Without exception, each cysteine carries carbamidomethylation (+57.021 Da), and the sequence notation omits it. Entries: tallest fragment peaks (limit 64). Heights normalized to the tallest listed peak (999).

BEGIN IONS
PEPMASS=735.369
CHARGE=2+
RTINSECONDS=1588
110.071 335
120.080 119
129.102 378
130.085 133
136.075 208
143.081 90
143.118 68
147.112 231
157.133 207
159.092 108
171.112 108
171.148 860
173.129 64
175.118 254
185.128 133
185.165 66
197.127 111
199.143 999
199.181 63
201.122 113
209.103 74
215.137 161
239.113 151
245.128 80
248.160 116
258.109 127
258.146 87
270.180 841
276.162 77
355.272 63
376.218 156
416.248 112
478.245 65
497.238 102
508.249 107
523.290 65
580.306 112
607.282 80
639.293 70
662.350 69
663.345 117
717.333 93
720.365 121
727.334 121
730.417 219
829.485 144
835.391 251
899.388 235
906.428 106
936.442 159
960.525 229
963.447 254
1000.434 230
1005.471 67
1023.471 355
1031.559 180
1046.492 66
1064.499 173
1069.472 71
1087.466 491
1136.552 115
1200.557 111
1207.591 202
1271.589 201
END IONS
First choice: VVALSTGDM[Oxidation]GFGATK - 0.99
Backbone bonds with an ion: 11 of 14
Neutral mass: 1468.723 Da
Order not fixed by the main ion series: G7-D8, G12-A13
Fragment matches:
imm. F	120.08
y1-H2O	129.10
y1-NH3	130.09
internal VA-CO	143.12
y1	147.11
internal AL-CO	157.13
internal VA	171.11
a2	171.15
internal LS-CO	173.13
internal AL	185.13
b2	199.14
internal LS	201.12
y2	248.16
b3	270.18
y4	376.22
y5	523.29
y6	580.31
y7-CH4SO	663.35
y7	727.33
y9	899.39
y10-CH4SO	936.44
y10	1000.43
y11-CH4SO	1023.47
y11	1087.47
y12-CH4SO	1136.55
y12	1200.56
y13-CH4SO	1207.59
y13	1271.59
Another precursor seems to contribute: AADM[Oxidation]TGADIEAMTR, charge 2, m/z 734.82; its peaks: b2 143.08, y1 175.12, b3 258.11, y4 478.25, y5 607.28, y6 720.37, y7 835.39, y8 906.43, y9 963.45, y10 1064.50

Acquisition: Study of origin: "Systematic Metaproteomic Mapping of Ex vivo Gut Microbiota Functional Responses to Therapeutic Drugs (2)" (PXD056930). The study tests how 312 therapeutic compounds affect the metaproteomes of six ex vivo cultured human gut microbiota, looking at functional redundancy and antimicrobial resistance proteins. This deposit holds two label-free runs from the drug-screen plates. Experimental condition: organism: human gut metagenome; material: feces (ex vivo cultured gut microbiota). Peptides were generated by digestion with trypsin. Instrument and fragmentation method: Orbitrap Exploris 480, HCD.